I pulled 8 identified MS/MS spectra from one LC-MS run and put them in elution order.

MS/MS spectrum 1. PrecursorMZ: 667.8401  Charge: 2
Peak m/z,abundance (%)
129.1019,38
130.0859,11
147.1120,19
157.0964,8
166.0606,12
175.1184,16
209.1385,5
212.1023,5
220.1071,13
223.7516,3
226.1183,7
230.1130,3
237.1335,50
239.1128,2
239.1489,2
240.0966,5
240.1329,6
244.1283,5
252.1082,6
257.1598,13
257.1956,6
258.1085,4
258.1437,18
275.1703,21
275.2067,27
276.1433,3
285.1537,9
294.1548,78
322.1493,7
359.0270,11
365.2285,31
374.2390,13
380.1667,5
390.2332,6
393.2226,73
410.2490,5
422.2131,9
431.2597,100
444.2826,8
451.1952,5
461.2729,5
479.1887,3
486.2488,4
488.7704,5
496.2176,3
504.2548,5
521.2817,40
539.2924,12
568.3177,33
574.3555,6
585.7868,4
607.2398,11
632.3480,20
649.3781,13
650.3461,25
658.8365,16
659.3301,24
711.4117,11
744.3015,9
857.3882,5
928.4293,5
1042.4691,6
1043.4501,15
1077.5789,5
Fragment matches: 147.11: y1 | 275.21: y2 | 390.23: y3 | 461.27: y4 | 574.36: y5 | 711.41: y6 | 488.77: y8^2 | 1077.58: y9 | 539.29: y9^2 | 258.11: b2 | 496.22: b4 | 129.10: y1-H2O | 130.09: y1-NH3 | 257.20: y2-H2O | 240.10: b2-H2O | 479.19: b4-NH3 | 607.24: b5-NH3 | 744.30: b6-NH3 | 857.39: b7-NH3 | 928.43: b8-NH3 | 1042.47: b9-H2O | 1043.45: b9-NH3 | 585.79: b10-H2O^2 | 230.11: a2 | 658.84: parent-H2O^2 | 659.33: parent-NH3^2
Candidate peptides:
#1 QETHQHLADKK (very strong)
Precursor mass error: -6.2 ppm; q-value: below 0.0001; Taxon: Mus musculus

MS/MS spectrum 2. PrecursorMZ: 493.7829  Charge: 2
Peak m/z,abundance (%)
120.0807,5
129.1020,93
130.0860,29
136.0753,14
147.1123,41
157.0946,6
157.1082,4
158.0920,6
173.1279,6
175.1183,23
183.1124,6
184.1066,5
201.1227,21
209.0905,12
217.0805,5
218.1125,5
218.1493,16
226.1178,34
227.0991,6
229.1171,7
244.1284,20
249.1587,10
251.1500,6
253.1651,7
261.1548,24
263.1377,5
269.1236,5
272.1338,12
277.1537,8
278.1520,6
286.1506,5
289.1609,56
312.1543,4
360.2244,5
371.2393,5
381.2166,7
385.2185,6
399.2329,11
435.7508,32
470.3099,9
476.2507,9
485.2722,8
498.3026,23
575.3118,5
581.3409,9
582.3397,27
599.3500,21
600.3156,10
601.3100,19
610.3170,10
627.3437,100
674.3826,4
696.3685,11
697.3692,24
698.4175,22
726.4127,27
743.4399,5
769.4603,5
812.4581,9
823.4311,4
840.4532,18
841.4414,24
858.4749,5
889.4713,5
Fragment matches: 147.11: y1 | 261.15: y2 | 360.22: y3 | 286.15: b2 | 399.23: b3 | 498.30: b4 | 627.34: b5 | 726.41: b6 | 840.45: b7 | 129.10: y1-H2O | 130.09: y1-NH3 | 244.13: y2-NH3 | 269.12: b2-NH3 | 610.32: b5-NH3 | 823.43: b7-NH3 | 371.24: a3 | 470.31: a4 | 599.35: a5 | 698.42: a6 | 812.46: a7 | 485.27: parent-NH3^2
Candidate peptides:
#1 REIVEVNK (very strong)
Precursor mass error: -4.5 ppm; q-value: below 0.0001; Taxon: Mus musculus

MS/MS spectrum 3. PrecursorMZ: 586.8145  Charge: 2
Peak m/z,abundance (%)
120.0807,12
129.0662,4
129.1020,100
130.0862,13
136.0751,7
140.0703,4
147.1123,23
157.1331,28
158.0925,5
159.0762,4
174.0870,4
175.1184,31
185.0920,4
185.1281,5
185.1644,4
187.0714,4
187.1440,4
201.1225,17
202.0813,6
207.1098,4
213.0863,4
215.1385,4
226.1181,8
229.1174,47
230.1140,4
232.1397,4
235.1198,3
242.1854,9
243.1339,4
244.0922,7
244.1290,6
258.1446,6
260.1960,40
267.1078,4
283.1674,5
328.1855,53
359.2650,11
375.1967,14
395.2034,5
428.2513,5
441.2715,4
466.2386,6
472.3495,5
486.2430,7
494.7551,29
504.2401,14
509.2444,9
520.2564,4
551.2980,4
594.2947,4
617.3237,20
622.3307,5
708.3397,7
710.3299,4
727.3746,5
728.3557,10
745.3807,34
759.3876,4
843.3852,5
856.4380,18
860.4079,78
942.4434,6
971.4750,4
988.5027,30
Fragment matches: 175.12: y1 | 375.20: y3 | 504.24: y4 | 617.32: y5 | 745.38: y6 | 860.41: y7 | 988.50: y8 | 494.76: y8^2 | 551.30: y9^2 | 185.13: b2 | 428.25: b4 | 158.09: y1-NH3 | 727.37: y6-H2O | 728.36: y6-NH3 | 843.39: y7-NH3 | 971.48: y8-NH3 | 486.24: y8-NH3^2 | 157.13: a2
Candidate peptides:
#1 ALKDQLEAER (very strong)
Precursor mass error: -4.5 ppm; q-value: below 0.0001; Taxon: Mus musculus
Further peaks fit a co-eluting peptide: NSATSADEQPHIGNYR (3+), giving 202.08: b2 | 509.24: y4 | 622.33: y5 | 759.39: y6 | 856.44: y7

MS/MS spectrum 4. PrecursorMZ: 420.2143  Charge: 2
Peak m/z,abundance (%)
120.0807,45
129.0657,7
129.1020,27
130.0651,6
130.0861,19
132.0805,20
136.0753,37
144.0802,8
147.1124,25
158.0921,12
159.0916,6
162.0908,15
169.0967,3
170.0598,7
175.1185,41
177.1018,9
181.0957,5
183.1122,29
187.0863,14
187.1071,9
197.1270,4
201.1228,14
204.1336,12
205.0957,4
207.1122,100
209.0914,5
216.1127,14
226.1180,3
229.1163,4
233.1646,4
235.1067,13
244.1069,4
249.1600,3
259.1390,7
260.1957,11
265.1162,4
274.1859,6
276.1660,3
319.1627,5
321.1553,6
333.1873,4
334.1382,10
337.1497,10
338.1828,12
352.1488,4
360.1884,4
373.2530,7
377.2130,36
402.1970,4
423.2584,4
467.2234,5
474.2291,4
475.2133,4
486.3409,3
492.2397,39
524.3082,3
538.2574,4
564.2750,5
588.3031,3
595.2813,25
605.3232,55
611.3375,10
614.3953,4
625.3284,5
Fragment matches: 175.12: y1 | 276.17: y2 | 377.21: y3 | 492.24: y4 | 605.32: y5 | 235.11: b2 | 158.09: y1-NH3 | 259.14: y2-NH3 | 360.19: y3-NH3 | 474.23: y4-H2O | 475.21: y4-NH3 | 588.30: y5-NH3 | 207.11: a2 | 201.12: ID-CO internal | 229.12: ID internal | 120.08: immonium F
Candidate peptides:
#1 SFIDTTR (very strong)
Precursor mass error: -5.3 ppm; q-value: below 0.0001; Taxon: Mus musculus

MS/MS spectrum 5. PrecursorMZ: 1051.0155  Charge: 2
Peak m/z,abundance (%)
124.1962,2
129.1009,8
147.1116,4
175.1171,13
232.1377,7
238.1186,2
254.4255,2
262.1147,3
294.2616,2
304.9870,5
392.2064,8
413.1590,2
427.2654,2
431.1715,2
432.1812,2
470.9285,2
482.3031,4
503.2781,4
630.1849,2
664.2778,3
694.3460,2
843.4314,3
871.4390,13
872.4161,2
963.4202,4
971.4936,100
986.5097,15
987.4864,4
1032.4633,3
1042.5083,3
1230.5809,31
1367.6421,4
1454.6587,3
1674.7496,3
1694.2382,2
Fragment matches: 175.12: y1 | 232.14: y2 | 963.42: y9 | 1230.58: y12 | 1367.64: y13 | 1454.66: y14 | 1674.75: y16 | 427.27: b5 | 871.44: b9 | 843.43: a9 | 1042.51: parent-NH3^2
Candidate peptides:
#1 KGAGLGYSHPGLGSSEEIEGR (strong)
Precursor mass error: -3.4 ppm; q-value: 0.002; Taxon: Mus musculus

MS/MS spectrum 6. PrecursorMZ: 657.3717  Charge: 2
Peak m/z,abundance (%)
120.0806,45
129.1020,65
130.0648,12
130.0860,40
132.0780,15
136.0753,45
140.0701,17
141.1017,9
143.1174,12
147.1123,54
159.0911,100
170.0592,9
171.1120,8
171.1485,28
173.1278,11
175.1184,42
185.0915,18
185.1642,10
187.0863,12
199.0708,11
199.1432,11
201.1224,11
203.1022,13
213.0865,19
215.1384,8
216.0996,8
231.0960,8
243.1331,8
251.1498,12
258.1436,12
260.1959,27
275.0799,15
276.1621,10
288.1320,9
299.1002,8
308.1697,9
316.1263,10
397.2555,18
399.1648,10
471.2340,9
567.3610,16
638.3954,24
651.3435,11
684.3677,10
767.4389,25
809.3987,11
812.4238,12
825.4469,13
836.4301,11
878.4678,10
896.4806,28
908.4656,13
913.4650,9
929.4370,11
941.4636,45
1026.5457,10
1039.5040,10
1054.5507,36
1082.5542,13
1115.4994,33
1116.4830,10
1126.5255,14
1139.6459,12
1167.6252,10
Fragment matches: 147.11: y1 | 260.20: y2 | 171.11: b2 | 684.37: b6 | 812.42: b7 | 941.46: b8 | 471.23: b8^2 | 1054.55: b9 | 1167.63: b10 | 129.10: y1-H2O | 130.09: y1-NH3 | 143.12: a2 | 258.14: a3 | 913.47: a8
Candidate peptides:
#1 AVDRLEQELLK (very strong)
Precursor mass error: -4.7 ppm; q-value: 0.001; Taxon: Mus musculus

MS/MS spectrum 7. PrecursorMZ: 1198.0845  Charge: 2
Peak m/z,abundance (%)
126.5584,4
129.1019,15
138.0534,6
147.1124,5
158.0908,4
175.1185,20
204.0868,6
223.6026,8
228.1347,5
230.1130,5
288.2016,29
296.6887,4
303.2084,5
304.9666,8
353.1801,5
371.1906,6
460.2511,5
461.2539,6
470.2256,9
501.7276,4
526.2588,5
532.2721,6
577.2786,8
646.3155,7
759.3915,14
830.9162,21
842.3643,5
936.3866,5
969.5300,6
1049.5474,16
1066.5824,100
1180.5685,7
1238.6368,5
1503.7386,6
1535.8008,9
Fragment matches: 147.11: y1 | 532.27: y4 | 646.32: y5 | 759.39: y6 | 969.53: y8 | 1066.58: y9 | 1238.64: y11 | 1535.80: y14 | 230.11: b2 | 129.10: y1-H2O | 1049.55: y9-NH3 | 526.26: b5-H2O | 842.36: b8-H2O | 228.13: VQ internal | 470.23: PSLGD internal
Candidate peptides:
#1 QTSVQSNDPSLGDPPILNQEQK (strong)
Precursor mass error: -4.9 ppm; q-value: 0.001; Taxon: Mus musculus

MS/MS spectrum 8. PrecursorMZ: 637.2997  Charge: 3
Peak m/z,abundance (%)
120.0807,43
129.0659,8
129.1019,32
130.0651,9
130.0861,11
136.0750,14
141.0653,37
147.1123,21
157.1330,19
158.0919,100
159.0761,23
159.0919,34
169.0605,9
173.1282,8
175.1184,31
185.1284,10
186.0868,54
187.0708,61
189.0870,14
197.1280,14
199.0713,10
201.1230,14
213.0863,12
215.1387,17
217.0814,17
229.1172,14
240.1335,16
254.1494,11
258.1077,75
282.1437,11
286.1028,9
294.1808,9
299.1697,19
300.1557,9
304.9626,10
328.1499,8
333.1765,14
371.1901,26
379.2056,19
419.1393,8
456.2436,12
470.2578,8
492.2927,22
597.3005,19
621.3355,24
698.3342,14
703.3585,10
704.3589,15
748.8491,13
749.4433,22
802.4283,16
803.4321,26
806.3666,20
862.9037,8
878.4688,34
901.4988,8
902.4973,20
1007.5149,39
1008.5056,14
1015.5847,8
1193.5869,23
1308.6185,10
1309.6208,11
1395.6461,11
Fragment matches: 175.12: y1 | 379.21: y3 | 492.29: y4 | 621.34: y5 | 878.47: y7 | 1007.51: y8 | 1193.59: y9 | 597.30: y9^2 | 1308.62: y10 | 1395.65: y11 | 698.33: y11^2 | 748.85: y12^2 | 806.37: y13^2 | 862.90: y14^2 | 186.09: b2 | 299.17: b3 | 169.06: b2-NH3 | 282.14: b3-NH3 | 158.09: a2 | 157.13: AI-CO internal | 185.13: AI internal | 189.09: TS internal | 199.07: DT-H2O internal | 201.12: ID-CO internal | 217.08: DT internal | 229.12: ID internal | 300.16: AID internal | 419.14: DTSD internal | 120.08: immonium F | 159.09: immonium W | 1309.62: y10 iso1
Candidate peptides:
#1 NAIDTSDWEEKELGFR (very strong)
Precursor mass error: -4.2 ppm; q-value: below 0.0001; Taxon: Mus musculus
Further peaks fit a co-eluting peptide: DAALVVAEAVADK (2+), giving 147.11: y1 | 187.07: b2 | 258.11: b3 | 333.18: y3 | 371.19: b4 | 470.26: b5 | 703.36: y7 | 802.43: y8 | 901.50: y9

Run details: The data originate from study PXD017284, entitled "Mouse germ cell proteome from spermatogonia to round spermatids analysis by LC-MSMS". Source organism: Mus musculus. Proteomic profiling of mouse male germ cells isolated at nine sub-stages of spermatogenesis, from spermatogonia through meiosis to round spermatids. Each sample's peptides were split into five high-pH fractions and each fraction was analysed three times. Sample details: material: male germ cells; fraction: fraction 1. Digestion protease: trypsin. For these measurements the instrument was Q Exactive HF and fragmentation was done by HCD.